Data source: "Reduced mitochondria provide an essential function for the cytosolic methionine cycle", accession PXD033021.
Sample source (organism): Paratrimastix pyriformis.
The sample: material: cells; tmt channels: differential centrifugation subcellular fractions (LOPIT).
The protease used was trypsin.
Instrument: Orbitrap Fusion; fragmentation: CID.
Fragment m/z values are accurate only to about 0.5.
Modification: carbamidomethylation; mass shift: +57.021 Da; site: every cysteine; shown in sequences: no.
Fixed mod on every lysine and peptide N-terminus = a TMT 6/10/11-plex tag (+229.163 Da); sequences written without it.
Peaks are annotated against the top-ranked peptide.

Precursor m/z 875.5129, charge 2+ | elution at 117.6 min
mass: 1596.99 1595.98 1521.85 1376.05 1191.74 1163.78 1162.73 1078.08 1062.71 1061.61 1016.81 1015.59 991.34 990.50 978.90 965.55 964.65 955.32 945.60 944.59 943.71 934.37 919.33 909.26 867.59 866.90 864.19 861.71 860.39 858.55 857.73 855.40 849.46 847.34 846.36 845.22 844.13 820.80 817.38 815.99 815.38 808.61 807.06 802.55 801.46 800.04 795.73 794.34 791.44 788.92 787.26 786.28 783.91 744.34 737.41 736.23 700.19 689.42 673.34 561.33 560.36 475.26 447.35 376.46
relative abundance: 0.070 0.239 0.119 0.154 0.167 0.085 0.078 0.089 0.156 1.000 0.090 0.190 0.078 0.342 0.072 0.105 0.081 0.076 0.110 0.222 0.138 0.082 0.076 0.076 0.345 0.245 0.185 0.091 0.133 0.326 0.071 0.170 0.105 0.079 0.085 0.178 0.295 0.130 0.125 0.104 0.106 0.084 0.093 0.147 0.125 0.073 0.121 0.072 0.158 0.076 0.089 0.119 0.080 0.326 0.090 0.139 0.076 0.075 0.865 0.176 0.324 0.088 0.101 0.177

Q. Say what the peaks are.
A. y1 at 376.46 | y4 at 689.42 | y5 at 817.38 | y6 at 964.65 | b4 at 673.34 | b7 at 1061.61 | a8 at 1162.73 | b3 or y3 at 560.36 | b7 13C at 1062.71

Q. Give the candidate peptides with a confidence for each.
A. SNELLFQEALK 0.98

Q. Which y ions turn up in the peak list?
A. y1, y4, y5 and y6.

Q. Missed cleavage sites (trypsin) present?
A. No, none.

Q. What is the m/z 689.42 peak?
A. At m/z 689.42 the ion is y4, which denotes the last 4 residues (EALK), charge 1+.